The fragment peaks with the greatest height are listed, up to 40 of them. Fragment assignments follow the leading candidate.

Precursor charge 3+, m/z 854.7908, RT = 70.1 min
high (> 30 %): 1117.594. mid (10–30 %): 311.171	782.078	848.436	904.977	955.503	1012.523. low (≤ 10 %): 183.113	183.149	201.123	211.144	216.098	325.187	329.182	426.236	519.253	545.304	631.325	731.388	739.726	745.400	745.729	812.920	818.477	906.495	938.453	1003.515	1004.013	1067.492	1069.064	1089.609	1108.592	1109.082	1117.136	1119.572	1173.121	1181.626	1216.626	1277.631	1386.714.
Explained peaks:
818.48 → y8
1089.61 → y10
545.30 → y10^2
631.33 → y12^2
731.39 → y14^2
812.92 → y15^2
848.44 → y16^2
904.98 → y17^2
955.50 → y18^2
1012.52 → y19^2
1069.06 → y20^2
1117.59 → y21^2
745.40 → y21^3
1181.63 → y22^2
201.12 → b2
329.18 → b3
426.24 → b4
1003.52 → y19-H2O^2
1004.01 → y19-NH3^2
1108.59 → y21-H2O^2
1109.08 → y21-NH3^2
1173.12 → y22-NH3^2
1216.63 → y23-NH3^2
183.11 → b2-H2O
311.17 → b3-H2O
183.15 → PI-CO internal
211.14 → PI internal
216.10 → SQ internal
325.19 → PIN internal
745.73 → y21^3 13C
Candidate: LSQPINTIAYTVGDRDTLTSVAAR, 99%
Chemical formula: C110H184N32O38
Monoisotopic mass: 2561.3449 Da
Precursor error: +2.2 ppm
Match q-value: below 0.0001
Measured neutral mass: 2561.351 Da
Order not fixed by the main ion series: L1-S2, T11-V12, G13-D14, R15-D16, T17-R24

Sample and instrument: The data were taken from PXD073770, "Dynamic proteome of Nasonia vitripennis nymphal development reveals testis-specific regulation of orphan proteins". The sample material stems from Nasonia vitripennis. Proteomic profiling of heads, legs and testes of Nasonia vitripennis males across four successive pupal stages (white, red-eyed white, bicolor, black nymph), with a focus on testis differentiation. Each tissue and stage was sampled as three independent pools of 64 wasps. The proteins underwent trypsin digestion. Source instrument: Q Exactive HF.